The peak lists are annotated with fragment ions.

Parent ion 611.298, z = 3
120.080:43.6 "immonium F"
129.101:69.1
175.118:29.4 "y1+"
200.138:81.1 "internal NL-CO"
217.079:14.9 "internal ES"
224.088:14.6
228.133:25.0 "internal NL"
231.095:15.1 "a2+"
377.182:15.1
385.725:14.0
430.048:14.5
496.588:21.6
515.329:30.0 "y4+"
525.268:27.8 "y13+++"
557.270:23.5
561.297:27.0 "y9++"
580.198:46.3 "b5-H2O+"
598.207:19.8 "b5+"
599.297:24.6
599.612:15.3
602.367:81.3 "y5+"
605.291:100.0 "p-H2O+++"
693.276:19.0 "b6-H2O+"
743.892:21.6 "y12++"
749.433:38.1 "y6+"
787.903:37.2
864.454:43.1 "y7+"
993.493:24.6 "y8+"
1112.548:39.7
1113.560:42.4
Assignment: EESHDIKEDFSNLIR
Estimated probability: 99%
Theoretical neutral mass: 1830.8748 Da
Bond coverage: 10 of 14
Observed mass: 1830.872 Da
Residues whose order the peaks leave open: H4-D5, N12-I14

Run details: Protease for the digest: trypsin. Note that the data were acquired on Orbitrap Exploris 480 with HCD fragmentation.